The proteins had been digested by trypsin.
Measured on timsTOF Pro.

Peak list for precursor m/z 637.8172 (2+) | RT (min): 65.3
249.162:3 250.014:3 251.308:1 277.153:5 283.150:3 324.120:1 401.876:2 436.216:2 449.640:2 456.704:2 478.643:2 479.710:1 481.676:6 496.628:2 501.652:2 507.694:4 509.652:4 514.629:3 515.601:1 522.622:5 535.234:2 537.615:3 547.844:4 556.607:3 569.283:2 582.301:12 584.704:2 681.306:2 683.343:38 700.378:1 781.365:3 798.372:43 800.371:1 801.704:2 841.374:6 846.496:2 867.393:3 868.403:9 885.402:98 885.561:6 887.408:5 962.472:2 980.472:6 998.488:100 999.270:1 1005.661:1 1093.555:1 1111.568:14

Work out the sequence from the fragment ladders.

Precursor: m/z 637.8172; charge: 2+; neutral mass: 1273.620 Da.

For the y series, read from the C-terminus and start from water plus a proton (19.018):
y? 582.301: +563.283 = residues not identified by this step
y? 683.343: +101.042 = T
y? 798.372: +115.029 = D
y? 885.402: +87.030 = S
y? 998.488: +113.086 = L/I
y? 1111.568: +113.080 = L/I
What is left from the last y ion to MH+: 163.06 = Y

Partial sequence: YLLSDT{563.283}. L is written for L/I.

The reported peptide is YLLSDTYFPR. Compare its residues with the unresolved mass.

Gap 563.283 -> YFPR (563.286)
Whole peptide: calculated 1273.634 Da, measured 1273.620.

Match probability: 0.99
Labelled peaks: 277.153 -> b2 | 582.301 -> y4 | 683.343 -> y5 | 798.372 -> y6 | 867.393 -> y7-H2O | 885.402 -> y7 | 980.472 -> y8-H2O | 998.488 -> y8 | 1093.555 -> y9-H2O | 1111.568 -> y9